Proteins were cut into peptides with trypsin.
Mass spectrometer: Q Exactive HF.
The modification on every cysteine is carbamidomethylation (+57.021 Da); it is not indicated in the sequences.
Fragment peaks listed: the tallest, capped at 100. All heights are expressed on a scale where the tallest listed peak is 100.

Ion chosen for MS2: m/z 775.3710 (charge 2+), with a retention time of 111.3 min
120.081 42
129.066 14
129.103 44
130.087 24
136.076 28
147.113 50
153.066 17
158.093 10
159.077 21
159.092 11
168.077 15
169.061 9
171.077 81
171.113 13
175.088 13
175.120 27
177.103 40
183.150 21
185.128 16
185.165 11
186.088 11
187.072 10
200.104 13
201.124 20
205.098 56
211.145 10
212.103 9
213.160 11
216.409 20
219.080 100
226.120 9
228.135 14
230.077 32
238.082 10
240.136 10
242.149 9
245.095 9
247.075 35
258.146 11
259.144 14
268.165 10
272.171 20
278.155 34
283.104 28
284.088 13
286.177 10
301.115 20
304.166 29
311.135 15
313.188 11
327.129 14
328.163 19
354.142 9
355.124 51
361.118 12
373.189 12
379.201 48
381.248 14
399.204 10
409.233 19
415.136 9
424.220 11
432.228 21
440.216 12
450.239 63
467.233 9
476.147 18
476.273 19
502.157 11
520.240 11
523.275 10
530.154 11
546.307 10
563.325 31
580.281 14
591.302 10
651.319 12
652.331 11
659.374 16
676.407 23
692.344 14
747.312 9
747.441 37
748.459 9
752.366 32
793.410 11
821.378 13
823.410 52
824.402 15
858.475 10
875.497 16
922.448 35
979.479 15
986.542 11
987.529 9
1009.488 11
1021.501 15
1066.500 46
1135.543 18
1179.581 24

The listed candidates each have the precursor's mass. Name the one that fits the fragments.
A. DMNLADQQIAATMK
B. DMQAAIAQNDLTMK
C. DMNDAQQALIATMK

C - DMNDAQQALIATMK.

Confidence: very high
Ion assignments:
- y1-H2O+, 129.103
- y1-NH3+, 130.087
- y1+, 147.113
- a2+, 219.080
- b2+, 247.075
- int. IAT-H2O, 268.165
- y2+, 278.155
- int. IAT, 286.177
- int. NDA, 301.115
- int. QAL, 313.188
- int. AQQ, 328.163
- b3+, 361.118
- y3+, 379.201
- y4-H2O+, 432.228
- y4+, 450.239
- b4+, 476.147
- b5-NH3+, 530.154
- y5+, 563.325
- y12++, 652.331
- y6-NH3+, 659.374
- y6+, 676.407
- y7+, 747.441
- y8-NH3+, 858.475
- y8+, 875.497
- y9-NH3+, 986.542